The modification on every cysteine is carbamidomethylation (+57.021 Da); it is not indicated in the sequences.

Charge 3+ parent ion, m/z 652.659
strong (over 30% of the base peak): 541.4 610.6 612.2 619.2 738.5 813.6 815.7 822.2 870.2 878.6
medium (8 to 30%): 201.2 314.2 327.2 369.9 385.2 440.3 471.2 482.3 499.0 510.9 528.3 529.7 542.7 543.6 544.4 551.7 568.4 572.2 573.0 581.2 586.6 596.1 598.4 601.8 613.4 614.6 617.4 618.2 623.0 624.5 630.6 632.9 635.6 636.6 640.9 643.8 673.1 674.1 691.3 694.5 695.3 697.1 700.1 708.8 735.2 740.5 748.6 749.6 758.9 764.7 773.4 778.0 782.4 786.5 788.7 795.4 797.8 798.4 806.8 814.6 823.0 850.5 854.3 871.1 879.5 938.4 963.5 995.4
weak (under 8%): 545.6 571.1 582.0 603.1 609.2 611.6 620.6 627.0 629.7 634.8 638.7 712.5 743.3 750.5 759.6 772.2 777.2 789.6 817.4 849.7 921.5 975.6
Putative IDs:
1. AELAK(+6.02)YMCENQATISSK(+6.02)	99%
Protein: Albumin (Alb, P07724)
Protein positions: 282-298
Taxon: Mus musculus
Observed mass: 1954.955 Da
Residues whose order the peaks leave open: A1-E2, K5-M7, C8-E9, S15-K17
Annotated peaks: 327.2 is y3 | 440.3 is y4 | 541.4 is y5 | 612.2 is y6 | 740.5 is y7 | 786.5 is y13++ | 822.2 is y14++ | 878.6 is y15++ | 201.2 is b2 | 314.2 is b3 | 385.2 is b4 | 813.6 is b7 | 551.7 is b9++ | 673.1 is b11++ | 758.9 is b13++ | 815.7 is b14++ | 795.4 is b7-H2O | 613.4 is y6 iso1 | 814.6 is b7 iso1

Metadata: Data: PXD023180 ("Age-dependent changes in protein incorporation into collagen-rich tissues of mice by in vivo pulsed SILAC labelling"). organism=Mus musculus. Conditions of this sample: treatment: pulsed SILAC heavy lysine diet. Proteins were subjected to digestion with trypsin. Fragmented by CID. The fragment scans are low resolution (about ±0.5 m/z).